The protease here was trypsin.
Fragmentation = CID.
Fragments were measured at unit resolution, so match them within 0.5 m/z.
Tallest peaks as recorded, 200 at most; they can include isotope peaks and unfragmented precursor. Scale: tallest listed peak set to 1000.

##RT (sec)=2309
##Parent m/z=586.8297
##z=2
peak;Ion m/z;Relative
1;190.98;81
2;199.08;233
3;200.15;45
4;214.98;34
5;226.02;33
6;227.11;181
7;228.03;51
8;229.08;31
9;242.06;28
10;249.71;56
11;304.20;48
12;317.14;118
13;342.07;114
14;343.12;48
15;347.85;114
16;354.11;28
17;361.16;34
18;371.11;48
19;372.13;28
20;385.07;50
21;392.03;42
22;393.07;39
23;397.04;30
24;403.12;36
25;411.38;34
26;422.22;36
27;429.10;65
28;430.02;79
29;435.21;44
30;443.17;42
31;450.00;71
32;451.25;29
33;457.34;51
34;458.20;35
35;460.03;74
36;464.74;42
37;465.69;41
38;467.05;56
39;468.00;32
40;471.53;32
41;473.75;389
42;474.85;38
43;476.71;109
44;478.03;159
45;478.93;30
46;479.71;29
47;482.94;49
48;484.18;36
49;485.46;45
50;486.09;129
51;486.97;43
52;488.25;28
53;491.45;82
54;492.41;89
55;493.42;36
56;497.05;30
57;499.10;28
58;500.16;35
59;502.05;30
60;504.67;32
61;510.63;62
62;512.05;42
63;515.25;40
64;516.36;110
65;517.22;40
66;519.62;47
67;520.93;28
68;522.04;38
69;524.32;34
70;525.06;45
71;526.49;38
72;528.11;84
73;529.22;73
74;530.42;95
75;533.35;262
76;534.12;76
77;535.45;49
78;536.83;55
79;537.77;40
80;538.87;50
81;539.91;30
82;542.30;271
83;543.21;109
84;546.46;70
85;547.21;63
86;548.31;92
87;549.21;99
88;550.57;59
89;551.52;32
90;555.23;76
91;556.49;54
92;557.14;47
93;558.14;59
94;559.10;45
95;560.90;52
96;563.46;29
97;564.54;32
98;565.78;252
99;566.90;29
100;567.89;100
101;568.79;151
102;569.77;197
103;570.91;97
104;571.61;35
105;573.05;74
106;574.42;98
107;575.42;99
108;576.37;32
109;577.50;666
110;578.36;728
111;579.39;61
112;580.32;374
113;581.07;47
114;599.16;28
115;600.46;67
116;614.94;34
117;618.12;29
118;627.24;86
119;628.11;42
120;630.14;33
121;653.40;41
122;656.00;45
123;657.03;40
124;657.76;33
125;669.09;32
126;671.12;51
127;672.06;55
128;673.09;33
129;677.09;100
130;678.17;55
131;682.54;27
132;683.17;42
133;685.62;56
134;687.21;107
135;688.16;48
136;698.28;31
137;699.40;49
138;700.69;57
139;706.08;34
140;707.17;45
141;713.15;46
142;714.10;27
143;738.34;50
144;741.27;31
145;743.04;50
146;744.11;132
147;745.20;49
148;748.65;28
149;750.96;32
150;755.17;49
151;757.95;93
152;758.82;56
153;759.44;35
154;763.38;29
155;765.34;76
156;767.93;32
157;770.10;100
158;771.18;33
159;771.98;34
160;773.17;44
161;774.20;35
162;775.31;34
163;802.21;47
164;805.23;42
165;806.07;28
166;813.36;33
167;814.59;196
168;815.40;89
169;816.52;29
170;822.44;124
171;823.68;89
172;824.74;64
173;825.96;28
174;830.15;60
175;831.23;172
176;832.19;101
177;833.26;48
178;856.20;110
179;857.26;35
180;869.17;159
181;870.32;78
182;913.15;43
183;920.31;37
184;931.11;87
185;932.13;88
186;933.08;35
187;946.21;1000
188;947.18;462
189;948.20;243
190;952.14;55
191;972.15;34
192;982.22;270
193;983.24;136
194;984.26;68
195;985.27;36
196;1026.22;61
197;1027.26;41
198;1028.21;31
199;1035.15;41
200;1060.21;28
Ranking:
1. IKEN[+0.9840]GGAVVLTA | 0.95
PTMs: deamidation on N4
Chemical formula: C51H89N13O18
Calculated monoisotopic mass: 1171.6449 Da
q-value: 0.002
Order taken from the database: I1-K2, G5-A7, T11-A12
Ion assignments:
mz,ion
190.98,y2
403.12,y4
502.05,y5
687.21,y8
802.21,y9
931.11,y10
242.06,b2
486.09,b4
671.12,b7
770.10,b8
869.17,b9
982.22,b10
525.06,b5-H2O
577.50,p-H2O^2+
486.97,b4 isotope
688.16,y8 isotope
771.18,b8 isotope
870.32,b9 isotope
983.24,b10 isotope